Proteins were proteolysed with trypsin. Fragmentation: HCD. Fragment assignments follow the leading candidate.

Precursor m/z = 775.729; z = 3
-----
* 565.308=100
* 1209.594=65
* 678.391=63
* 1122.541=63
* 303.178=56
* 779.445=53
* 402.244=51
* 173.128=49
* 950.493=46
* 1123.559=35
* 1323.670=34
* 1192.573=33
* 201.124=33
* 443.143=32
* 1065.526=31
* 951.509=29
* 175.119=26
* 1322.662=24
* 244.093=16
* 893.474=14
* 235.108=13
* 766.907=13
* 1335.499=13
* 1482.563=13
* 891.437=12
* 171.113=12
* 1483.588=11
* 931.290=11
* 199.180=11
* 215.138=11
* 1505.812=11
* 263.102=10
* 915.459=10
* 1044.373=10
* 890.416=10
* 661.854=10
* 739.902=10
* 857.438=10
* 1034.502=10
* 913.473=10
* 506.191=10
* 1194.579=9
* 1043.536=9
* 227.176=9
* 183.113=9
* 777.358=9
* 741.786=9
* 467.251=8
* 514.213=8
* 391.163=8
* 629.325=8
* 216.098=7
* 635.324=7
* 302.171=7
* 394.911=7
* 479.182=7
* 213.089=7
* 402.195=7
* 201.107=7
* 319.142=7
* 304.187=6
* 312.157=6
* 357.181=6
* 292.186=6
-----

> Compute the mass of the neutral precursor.
2324.165 Da, where the mass equals 3 times (m/z − 1.00728).

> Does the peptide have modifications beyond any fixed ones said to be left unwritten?
The answer is no.

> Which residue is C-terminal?
Residue: arginine (R).

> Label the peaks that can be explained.
y(1) = 175.12; y(3) = 303.18; y(4) = 402.24; y(5) = 565.31; y(6) = 678.39; y(7) = 779.45; y(8) = 893.47; y(9) = 950.49; y(10) = 1065.53; y(11) = 1122.54; y(12) = 1209.59; y(13) = 1322.66; b(2) = 171.11; b(8) = 890.42; y(9)-NH3²⁺ = 467.25; y(12)-NH3 = 1192.57; internal LS-CO = 173.13; internal LS-H2O = 183.11; internal LL-CO = 199.18; internal LS = 201.12; internal TL = 215.14; internal NT = 216.10; internal LL = 227.18; internal DF-CO = 235.11; internal QD = 244.09; internal DF = 263.10; internal QDF = 391.16; y(13) isotope = 1323.67

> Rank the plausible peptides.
{"GLQDFDTLLLSGDGNTLYVGAR": "confident, 99%"}